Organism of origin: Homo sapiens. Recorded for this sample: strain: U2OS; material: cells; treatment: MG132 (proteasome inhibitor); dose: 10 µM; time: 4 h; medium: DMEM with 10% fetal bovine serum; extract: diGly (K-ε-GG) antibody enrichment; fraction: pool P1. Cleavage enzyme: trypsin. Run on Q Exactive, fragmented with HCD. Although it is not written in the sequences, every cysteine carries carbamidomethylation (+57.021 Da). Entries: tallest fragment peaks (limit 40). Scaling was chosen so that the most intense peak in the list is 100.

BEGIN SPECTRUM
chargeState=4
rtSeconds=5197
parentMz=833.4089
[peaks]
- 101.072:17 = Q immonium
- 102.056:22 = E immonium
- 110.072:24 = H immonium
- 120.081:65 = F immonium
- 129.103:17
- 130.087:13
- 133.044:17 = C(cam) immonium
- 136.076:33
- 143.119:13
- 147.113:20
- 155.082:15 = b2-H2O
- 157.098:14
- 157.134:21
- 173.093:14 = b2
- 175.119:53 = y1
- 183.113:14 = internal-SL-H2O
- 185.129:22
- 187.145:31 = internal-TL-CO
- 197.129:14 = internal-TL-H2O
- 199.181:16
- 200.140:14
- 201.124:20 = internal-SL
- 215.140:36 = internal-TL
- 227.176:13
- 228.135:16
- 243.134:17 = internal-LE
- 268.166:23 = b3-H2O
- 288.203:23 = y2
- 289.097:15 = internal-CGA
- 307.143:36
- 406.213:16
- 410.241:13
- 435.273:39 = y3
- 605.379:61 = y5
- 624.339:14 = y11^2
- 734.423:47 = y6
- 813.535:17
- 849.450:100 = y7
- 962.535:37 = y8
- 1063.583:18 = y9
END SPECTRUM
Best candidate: ATLEDVK(gg)HQLCSLCGAEGPSTLDEGLFLR (90%)
Modifications: a diglycine remnant of ubiquitin on K7; Precursor error: +1.3 ppm; Cleavages seen: 10 of 28; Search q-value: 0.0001; Protein: Synaptonemal complex central element protein 1 (SYCE1, Q8N0S2); Protein positions: 204-232; Taxon: Homo sapiens; Neutral mass: 3329.606 Da